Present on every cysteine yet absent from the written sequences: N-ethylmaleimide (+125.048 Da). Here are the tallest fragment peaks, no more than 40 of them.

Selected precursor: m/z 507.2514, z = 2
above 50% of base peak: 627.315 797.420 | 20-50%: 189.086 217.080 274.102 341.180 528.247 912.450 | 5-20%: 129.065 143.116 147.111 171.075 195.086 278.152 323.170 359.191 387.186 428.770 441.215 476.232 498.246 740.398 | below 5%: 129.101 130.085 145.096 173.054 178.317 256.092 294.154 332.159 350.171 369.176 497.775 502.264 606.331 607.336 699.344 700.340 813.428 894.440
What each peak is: 797.42 y7; 627.32 y5; 217.08 b2; 274.10 b3; 912.45 y8; 528.25 y4; 189.09 a2; 359.19 a4; 740.40 y6; 278.15 y2; 147.11 y1; 441.22 y3; 498.25 p-H2O++; 387.19 b4; 256.09 b3-H2O; 129.10 y1-H2O; 173.05 internal-DG; 894.44 y8-H2O; 332.16 internal-VSY-H2O; 350.17 internal-VSY; 369.18 b4-H2O; 130.09 y1-NH3
Rank 1: TDGIVSYMK
Posterior probability: 99%
Modified residues: none; Monoisotopic mass: 1012.4899 Da; Bonds covered: 8 of 8; Observed mass: 1012.488 Da

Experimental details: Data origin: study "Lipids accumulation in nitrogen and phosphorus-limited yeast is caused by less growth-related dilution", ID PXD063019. Organisms in this study: Yarrowia lipolytica and Rhodotorula toruloides. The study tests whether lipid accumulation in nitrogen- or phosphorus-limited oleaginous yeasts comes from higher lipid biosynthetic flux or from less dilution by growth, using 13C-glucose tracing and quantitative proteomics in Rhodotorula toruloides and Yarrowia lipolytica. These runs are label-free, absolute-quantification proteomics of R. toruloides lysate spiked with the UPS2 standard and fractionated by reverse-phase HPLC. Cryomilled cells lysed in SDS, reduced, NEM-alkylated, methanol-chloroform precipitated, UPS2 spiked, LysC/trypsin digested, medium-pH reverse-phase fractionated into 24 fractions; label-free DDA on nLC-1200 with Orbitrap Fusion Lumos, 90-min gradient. Proteolysis was carried out with trypsin. Which fragmentation method? HCD.